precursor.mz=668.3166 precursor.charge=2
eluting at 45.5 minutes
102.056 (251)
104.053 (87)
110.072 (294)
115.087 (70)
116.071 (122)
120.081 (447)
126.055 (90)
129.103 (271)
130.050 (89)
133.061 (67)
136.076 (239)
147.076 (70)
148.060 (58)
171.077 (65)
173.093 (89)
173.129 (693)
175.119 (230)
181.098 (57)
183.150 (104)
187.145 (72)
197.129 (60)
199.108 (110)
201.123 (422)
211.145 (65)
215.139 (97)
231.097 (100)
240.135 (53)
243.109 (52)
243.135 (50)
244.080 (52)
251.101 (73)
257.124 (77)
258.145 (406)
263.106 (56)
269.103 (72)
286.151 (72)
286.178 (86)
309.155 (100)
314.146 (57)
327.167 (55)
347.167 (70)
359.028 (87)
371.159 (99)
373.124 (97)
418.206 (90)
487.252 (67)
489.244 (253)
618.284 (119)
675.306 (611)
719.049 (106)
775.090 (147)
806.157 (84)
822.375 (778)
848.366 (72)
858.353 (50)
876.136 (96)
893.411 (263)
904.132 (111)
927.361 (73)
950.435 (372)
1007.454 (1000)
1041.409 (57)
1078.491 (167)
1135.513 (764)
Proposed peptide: SLGAGGAFGEAAGDR (confidence 0.99)
Molecular formula: C55H86N18O21; Error: -2.1 ppm; Explained intensity: 63%; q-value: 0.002; Source protein: Collagen alpha-1(XVII) chain (COL17A1, Q9UMD9); Taxon: Homo sapiens; Order not shown by the fragments: S1-L2, G13-D14
Explained peaks: 102.056 immonium E, 120.081 immonium F, 173.129 a2, 175.119 y1, 201.123 b2, 240.135 b3-H2O, 243.109 internal-GAGG, 257.124 internal-AGGA, 258.145 b3, 347.167 y3, 418.206 y4, 489.244 y5, 618.284 y6, 675.306 y7, 822.375 y8, 893.411 y9, 950.435 y10, 1007.454 y11, 1078.491 y12, 1135.513 y13

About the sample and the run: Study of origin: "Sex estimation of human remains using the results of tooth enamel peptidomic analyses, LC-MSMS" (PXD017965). The biological material was derived from Homo sapiens. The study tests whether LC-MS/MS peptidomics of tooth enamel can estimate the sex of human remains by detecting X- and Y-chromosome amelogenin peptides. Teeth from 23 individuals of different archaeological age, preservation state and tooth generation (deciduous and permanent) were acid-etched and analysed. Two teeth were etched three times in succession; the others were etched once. Digestion enzyme: none used. The mass spectrometer was Q Exactive.